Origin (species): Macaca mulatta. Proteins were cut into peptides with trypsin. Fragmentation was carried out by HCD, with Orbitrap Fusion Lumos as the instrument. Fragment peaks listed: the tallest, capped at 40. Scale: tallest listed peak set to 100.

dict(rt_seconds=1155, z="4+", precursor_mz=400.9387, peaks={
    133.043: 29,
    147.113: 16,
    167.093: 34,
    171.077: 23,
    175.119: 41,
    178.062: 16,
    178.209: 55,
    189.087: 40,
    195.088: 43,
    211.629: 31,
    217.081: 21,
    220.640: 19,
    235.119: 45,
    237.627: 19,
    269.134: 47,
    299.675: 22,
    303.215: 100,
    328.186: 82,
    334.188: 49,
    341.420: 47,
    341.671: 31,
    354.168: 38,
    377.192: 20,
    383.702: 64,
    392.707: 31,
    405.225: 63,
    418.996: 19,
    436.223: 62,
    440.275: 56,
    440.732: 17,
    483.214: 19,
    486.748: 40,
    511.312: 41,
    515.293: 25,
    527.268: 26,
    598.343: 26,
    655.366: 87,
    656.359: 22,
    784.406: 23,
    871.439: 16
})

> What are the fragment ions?
y2 (303.22), y6 (655.37), y6^2 (328.19), y7-H2O^2 (383.70), b4-CH4SO (405.23), y8^2 (436.22), y3 (440.28), b3-CH4SO (334.19), y4 (511.31), y9^2 (486.75), internal TS (189.09), y7^2 (392.71), Imm-C(cam) (133.04), y5 (598.34), internal TS-H2O (171.08), y7 (784.41), y5^2 (299.68), internal SE (217.08), y3^2 (220.64), y8 (871.44), y1 (147.11)

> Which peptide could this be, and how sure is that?
M(+15.99)LHAC(+57.02)TSEGSAHRK
Confidence in the match: 0.99

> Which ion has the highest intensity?
The ion y2 accounts for m/z 303.215: the last 2 residues (RK), charge 1+.

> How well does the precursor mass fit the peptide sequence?
From the calculated m/z, 400.9384, an error of +0.7 ppm follows.

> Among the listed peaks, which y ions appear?
y1, y2, y3, y4, y5, y6, y7, y8 and y9.